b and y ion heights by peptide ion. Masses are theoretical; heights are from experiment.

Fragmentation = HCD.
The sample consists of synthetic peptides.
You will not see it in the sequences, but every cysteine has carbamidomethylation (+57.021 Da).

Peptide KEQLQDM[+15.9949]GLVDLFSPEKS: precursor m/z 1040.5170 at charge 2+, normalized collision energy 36
234.145,100.0 y2
460.240,83.9 y4
547.272,36.2 y5
258.145,28.2 b2
386.203,21.7 b3
363.187,16.6 y3
742.373,12.9 b6
499.287,12.8 b4
807.425,9.0 y7
694.341,8.6 y6
627.346,8.1 b5
946.430,5.4 b8
530.261,5.2 b9++
922.452,4.6 y8
889.408,3.2 b7
511.264,3.1 y9++
1021.520,3.1 y9

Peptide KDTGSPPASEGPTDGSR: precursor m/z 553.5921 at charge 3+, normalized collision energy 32
689.321,100.0 y7
632.300,84.4 y6
316.654,52.2 y6++
586.283,42.8 b6
754.373,42.7 b8
489.230,40.1 b5
319.172,37.8 y3
535.247,29.4 y5
585.773,24.5 y12++
905.396,24.3 y9
434.199,21.7 y4
818.364,19.6 y8
345.164,19.4 y7++
841.405,18.7 b9
342.172,14.2 b7++
1027.469,12.7 b11
970.448,12.1 b10
293.645,11.4 b6++
976.433,10.4 y10
453.202,6.3 y9++
421.206,5.8 b9++
514.238,5.5 b11++
1073.486,4.8 y11
537.247,4.4 y11++
175.119,3.9 y1
377.690,3.8 b8++
244.129,3.1 b2
485.727,2.9 b10++
683.336,1.8 b7
402.198,0.9 b4
262.151,0.8 y2
409.686,0.8 y8++
268.127,0.6 y5++

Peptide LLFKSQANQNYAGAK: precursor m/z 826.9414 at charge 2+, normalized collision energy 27
713.857,100.0 y13++
1151.544,92.7 y11
640.323,45.6 y12++
227.175,34.2 b2
936.453,31.4 y9
865.416,25.6 y8
1064.512,23.4 y10
275.171,20.4 y3
770.399,17.5 y14++
346.208,16.4 y4
374.244,16.2 b3
1279.639,14.4 y12
589.371,13.2 b5
623.315,11.7 y6
509.272,10.7 y5
1426.707,10.5 y13
502.339,9.8 b4
717.429,9.8 b6
788.466,9.1 b7
751.373,9.0 y7
147.113,8.8 y1
1378.711,6.7 b12
1307.674,5.3 b11
218.150,5.3 y2
1506.770,4.8 b14
1030.568,4.2 b9
1144.611,3.9 b10
902.509,3.3 b8
654.341,2.9 b11++
753.889,2.6 b14++
1435.733,2.2 b13
572.809,1.8 b10++
689.859,1.5 b12++

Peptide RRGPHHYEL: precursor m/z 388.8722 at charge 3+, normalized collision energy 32
371.204,100.0 b6++
302.675,35.5 b5++
452.736,13.5 b7++
604.343,12.7 b5
132.102,12.0 y1
517.257,8.3 b8++
467.284,3.2 b4
313.210,1.6 b2
741.402,1.4 b6
157.108,1.1 b2++
185.619,0.8 b3++
261.145,0.7 y2
370.231,0.7 b3

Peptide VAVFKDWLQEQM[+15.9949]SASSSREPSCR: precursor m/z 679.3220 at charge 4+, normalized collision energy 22
848.725,100.0 y21+++
814.344,47.7 y14++
685.793,47.6 y12++
815.702,43.3 y20+++
171.113,38.1 b2
612.275,36.8 y11++
749.822,34.8 y13++
872.404,23.4 y22+++
878.373,17.2 y15++
608.822,17.0 b10++
533.241,13.2 y9++
959.535,12.7 b8
543.232,12.5 y14+++
585.918,12.5 y15+++
544.300,12.5 b9++
846.451,12.3 b7
746.369,11.3 b12++
500.217,6.1 y13+++
672.851,5.9 b11++
766.679,5.1 y19+++
568.759,4.4 y10++
270.181,4.4 b3
825.403,4.2 b14++
623.612,3.9 y16+++